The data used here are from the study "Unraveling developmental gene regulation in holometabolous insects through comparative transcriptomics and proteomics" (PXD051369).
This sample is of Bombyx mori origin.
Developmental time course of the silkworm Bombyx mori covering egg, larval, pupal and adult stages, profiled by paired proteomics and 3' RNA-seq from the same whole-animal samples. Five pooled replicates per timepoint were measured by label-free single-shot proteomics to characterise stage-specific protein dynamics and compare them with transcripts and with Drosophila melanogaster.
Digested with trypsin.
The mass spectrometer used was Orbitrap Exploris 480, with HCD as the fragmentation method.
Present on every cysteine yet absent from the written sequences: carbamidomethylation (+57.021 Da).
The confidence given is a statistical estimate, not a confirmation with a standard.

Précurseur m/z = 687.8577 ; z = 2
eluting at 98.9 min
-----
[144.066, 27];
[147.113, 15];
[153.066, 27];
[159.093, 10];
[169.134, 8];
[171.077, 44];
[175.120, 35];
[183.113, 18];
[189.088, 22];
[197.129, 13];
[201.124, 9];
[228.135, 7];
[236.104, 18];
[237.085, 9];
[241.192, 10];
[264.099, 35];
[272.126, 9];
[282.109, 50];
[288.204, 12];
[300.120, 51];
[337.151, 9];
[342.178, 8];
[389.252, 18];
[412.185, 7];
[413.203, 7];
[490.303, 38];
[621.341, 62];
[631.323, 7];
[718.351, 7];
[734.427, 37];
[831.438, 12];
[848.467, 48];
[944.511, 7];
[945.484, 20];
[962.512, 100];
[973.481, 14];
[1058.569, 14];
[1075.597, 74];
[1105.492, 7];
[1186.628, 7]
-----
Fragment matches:
* 175.120 = y1
* 288.204 = y2
* 389.252 = y3
* 490.303 = y4
* 621.341 = y5
* 734.427 = y6
* 848.467 = y7
* 962.512 = y8
* 1075.597 = y9
* 300.120 = b2
* 413.203 = b3
* 831.438 = y7-NH3
* 945.484 = y8-NH3
* 1058.569 = y9-NH3
* 1186.628 = y10-NH3
* 282.109 = b2-H2O
* 144.066 = a1
* 272.126 = a2
* 228.135 = LN internal
* 342.178 = LNN internal
Potential peptides:
#1 (ac)-EQLNNLMTTLR	good
Mods: acetylation on the N-terminus
Calculated monoisotopic mass: 1373.6973 Da
Order taken from the database: E1-Q2